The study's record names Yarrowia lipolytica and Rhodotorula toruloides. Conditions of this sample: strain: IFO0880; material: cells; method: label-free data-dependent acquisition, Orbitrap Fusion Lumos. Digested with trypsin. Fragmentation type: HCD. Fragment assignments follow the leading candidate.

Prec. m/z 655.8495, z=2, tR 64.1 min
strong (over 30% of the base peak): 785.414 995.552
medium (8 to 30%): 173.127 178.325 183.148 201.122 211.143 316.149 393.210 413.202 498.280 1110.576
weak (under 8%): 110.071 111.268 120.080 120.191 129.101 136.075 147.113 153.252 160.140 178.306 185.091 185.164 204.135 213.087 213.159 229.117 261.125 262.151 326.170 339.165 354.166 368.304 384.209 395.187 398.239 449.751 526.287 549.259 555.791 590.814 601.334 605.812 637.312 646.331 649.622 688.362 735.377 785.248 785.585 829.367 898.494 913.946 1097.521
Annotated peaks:
262.151	y(2)
601.334	y(5)
688.362	y(6)
785.414	y(7)
393.210	y(7)++
898.494	y(8)
449.751	y(8)++
995.552	y(9)
498.280	y(9)++
1110.576	y(10)
555.791	y(10)++
201.122	b(2)
316.149	b(3)
413.202	b(4)
526.287	b(5)
384.209	y(7)-H2O++
395.187	b(4)-H2O
173.127	a(2)
183.148	internal PL-CO
185.091	internal PS
211.143	internal PL
213.087	internal DP
229.117	internal LD
326.170	internal LDP
Interpretation: SLDPLPSPLESR (99%)
Formula: C57H95N15O20; Mass error: -2.5 ppm; Explained intensity: 79%; Bonds covered: 7 of 11; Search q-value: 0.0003; Measured neutral mass: 1309.684 Da; Order taken from the database: S1-L2, P8-E10, S11-R12